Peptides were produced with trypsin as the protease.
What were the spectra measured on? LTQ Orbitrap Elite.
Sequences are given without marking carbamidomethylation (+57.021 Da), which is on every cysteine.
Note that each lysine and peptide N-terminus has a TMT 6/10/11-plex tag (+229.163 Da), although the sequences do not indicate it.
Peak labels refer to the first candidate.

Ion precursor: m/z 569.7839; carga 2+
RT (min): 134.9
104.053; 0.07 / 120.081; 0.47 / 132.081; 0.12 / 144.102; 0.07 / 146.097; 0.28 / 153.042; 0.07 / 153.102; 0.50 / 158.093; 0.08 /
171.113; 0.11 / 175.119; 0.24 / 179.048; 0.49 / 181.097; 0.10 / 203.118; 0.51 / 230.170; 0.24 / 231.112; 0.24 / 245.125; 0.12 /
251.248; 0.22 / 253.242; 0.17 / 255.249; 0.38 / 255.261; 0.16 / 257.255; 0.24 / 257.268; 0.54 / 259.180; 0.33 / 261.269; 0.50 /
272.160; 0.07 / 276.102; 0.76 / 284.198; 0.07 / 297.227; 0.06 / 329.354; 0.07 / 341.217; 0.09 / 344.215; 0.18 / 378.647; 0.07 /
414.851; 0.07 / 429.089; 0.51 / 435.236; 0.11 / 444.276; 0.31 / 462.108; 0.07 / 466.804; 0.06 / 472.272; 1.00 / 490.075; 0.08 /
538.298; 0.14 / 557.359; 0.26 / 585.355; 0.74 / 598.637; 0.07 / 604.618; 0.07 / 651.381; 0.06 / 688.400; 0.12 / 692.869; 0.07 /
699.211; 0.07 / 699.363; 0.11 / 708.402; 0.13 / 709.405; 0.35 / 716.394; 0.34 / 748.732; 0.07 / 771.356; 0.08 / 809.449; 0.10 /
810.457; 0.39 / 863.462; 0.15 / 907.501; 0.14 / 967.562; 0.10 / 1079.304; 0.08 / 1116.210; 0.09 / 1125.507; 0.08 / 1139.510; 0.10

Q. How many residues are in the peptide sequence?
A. Peptide length = 7 residues.

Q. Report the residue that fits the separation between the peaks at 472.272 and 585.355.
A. For a gap of 113.083, the match is leucine or isoleucine (L/I), with residue mass 113.084.

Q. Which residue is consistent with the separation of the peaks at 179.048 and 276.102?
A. The residue mass of proline (P) is 97.053, which matches the gap of 97.054.

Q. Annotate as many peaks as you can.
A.
ion	m/z
imm(M)	104.053
imm(F)	120.081
y1	179.048
whole tag	230.170
y2	276.102
b1	344.215
a2	444.276
b2	472.272
a3	557.359
b3	585.355
a4	688.400
b4-NH3	699.363
b4	716.394
b5	863.462

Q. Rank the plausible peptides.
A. NQLMFPC (98%)

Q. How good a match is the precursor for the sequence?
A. Error in ppm: +1.6 (calculated m/z 569.7830).

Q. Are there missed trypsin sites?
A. No.

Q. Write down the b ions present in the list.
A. b1, b2, b3, b4 and b5.

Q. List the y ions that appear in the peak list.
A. y1 and y2.